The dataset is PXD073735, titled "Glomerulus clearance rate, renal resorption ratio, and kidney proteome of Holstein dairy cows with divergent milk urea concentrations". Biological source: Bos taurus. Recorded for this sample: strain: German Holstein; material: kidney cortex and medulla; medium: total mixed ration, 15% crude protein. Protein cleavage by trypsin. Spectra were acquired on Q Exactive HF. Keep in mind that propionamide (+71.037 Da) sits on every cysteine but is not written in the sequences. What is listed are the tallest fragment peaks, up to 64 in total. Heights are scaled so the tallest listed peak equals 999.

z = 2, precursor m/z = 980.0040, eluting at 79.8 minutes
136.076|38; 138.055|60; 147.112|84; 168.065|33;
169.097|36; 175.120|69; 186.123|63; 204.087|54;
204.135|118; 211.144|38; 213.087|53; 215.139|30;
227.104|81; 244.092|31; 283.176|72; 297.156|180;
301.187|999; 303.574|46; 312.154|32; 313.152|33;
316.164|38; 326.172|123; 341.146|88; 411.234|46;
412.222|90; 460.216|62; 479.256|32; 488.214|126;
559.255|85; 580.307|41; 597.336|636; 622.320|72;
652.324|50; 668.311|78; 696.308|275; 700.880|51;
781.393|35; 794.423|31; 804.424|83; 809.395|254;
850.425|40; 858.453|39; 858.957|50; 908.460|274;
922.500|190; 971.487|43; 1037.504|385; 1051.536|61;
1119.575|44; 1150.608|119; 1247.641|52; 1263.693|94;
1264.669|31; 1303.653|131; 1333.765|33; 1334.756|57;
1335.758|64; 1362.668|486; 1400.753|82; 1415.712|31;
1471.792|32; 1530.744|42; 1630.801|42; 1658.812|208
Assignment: [Acetyl]-SNPFAHLVEPLDPAQPGK
Estimated confidence: 99%
Alternative assignments: nothing close
Mods: acetylation on the N-terminus
Backbone bonds with an ion: 14 of 17
From protein: Cytoplasmic aconitate hydratase (ACO1, Q0VCU1)
Protein positions: 2-19
Taxon: Bos taurus
Order taken from the database: S1-N2, P10-L11, P13-A14
Peak identities: 147.112 [y1], 169.097 [internal-PA], 186.123 [y2-H2O], 204.135 [y2], 211.144 [internal-PL], 213.087 [internal-DP], 227.104 [internal-EP], 244.092 [b2], 283.176 [y3-H2O], 297.156 [internal-PAQ], 301.187 [y3], 313.152 [a3], 316.164 [internal-PFA], 326.172 [internal-VEP], 341.146 [b3], 411.234 [y4-H2O], 412.222 [y4-NH3], 460.216 [a4], 488.214 [b4], 559.255 [b5], 580.307 [y6-NH3], 597.336 [y6], 622.320 [internal-PLDPAQ], 668.311 [a6], 696.308 [b6], 700.880 [y13++], 809.395 [b7], 858.453 [y16++], 858.957 [y16++ 13C], 908.460 [b8], 922.500 [y9], 971.487 [precursor-NH3++], 1037.504 [b9], 1051.536 [y10], 1150.608 [y11], 1247.641 [b11], 1263.693 [y12], 1362.668 [b12], 1400.753 [y13], 1471.792 [y14], 1530.744 [b14], 1658.812 [b15]